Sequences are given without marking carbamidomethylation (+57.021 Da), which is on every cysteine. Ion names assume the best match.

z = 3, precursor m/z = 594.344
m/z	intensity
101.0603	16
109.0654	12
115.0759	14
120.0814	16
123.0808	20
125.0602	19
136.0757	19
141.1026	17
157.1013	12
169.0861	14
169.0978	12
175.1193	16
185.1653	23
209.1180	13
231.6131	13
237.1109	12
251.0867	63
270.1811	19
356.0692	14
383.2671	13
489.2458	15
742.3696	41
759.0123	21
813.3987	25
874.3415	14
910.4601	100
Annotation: 175.12 y1; 742.37 y5; 813.40 y6; 910.46 y7; 270.18 b3; 383.27 b4; 185.17 a2; 141.10 PA-CO internal; 169.10 PA internal; 120.08 imm. F; 136.08 imm. Y
Likeliest peptide: LVGLVYILPAAYFWR (probable)
Formula: C91H133N19O18
Calculated mass: 1780.0076 Da
Matched intensity: 52%
Bonds covered: 6 of 14
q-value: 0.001
Protein match: Heme A synthase COX15 (COX15, Q7KZN9)
Protein positions: 158-172
Organism: Homo sapiens

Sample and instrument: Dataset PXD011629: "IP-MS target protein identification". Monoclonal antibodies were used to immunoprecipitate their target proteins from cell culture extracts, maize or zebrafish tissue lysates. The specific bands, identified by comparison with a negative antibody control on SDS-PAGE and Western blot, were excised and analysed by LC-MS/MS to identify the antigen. Sample conditions: material: SDS-PAGE gel band of immunoprecipitate; treatment: immunoprecipitation with monoclonal antibody; extract: antibody pull-down, in-gel digest. The proteins were cleaved with trypsin. Fragmentation = HCD.